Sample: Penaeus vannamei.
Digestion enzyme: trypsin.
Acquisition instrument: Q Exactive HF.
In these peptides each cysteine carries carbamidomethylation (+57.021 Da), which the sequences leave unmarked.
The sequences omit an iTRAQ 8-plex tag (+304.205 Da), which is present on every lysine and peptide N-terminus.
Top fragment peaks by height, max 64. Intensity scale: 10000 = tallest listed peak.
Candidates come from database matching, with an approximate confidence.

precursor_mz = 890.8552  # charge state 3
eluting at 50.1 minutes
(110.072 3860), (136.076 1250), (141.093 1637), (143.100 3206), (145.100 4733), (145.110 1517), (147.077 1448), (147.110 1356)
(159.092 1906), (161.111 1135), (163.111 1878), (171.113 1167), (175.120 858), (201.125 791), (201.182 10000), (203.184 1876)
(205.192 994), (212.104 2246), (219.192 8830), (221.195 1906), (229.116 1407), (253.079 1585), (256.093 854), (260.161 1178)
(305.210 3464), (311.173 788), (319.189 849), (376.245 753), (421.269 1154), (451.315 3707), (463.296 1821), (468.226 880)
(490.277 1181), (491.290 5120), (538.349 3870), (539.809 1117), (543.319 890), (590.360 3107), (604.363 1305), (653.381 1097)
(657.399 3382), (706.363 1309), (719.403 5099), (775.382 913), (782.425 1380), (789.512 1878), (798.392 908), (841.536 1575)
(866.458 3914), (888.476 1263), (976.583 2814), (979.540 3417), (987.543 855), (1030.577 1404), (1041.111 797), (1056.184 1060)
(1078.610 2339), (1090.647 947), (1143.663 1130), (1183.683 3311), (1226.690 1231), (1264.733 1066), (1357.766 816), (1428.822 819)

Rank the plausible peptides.
WVEPTILVDVKEDSK
Estimated confidence: almost certain, 99%

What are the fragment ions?
immonium W 159.092
y1 451.315
a1 463.296
b1 491.290
y2 538.349
b2 590.360
y3 653.381
y6++ 657.399
b3 719.403
y4 782.425
y12++ 976.583
b6 1030.577
y13++ 1041.111
y14++ 1090.647
b7 1143.663
b9 1357.766
y7 1428.822